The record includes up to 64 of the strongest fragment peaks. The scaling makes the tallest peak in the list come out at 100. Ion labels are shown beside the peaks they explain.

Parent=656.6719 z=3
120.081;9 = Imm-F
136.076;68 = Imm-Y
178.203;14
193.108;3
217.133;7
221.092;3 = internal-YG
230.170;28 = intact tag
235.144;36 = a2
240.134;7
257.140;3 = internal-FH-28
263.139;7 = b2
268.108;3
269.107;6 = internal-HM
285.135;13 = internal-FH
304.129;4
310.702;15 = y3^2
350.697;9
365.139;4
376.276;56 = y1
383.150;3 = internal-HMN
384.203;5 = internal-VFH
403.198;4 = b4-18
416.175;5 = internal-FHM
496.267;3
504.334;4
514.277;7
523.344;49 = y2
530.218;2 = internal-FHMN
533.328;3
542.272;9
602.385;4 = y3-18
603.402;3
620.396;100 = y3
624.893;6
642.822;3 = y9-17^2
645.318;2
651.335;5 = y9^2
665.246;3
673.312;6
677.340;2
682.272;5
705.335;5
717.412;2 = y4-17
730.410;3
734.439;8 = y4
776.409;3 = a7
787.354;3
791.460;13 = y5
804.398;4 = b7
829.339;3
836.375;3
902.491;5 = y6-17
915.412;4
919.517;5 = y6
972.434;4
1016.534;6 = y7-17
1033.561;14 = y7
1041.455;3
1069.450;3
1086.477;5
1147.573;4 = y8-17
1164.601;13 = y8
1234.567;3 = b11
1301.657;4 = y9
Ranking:
#1 VYGTVFHMNQGNPFK[TMT6plex], 0.99
Modified residues: a TMT 6/10/11-plex tag on K15
Formula: C88[13C]4H135N22[15N]O23S
Matched intensity: 78%
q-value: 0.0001
Neutral mass: 1966.994 Da
Order not fixed by the main ion series: V1-Y2, G3-F6

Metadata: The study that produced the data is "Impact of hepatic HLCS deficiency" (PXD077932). This sample is of Mus musculus origin. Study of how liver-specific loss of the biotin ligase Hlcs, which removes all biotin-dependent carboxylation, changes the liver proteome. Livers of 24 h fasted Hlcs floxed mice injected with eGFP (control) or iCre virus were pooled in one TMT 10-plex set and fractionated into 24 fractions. Sample details: run type: fraction series; material: liver; genotype: Hlcs floxed; time: 24 h fasted; tmt mix: eGFP-injected control and iCre-injected Hlcs liver knockout; fraction: 9. Proteolysis: trypsin. Acquisition details: instrument Orbitrap Fusion Lumos, fragmentation HCD.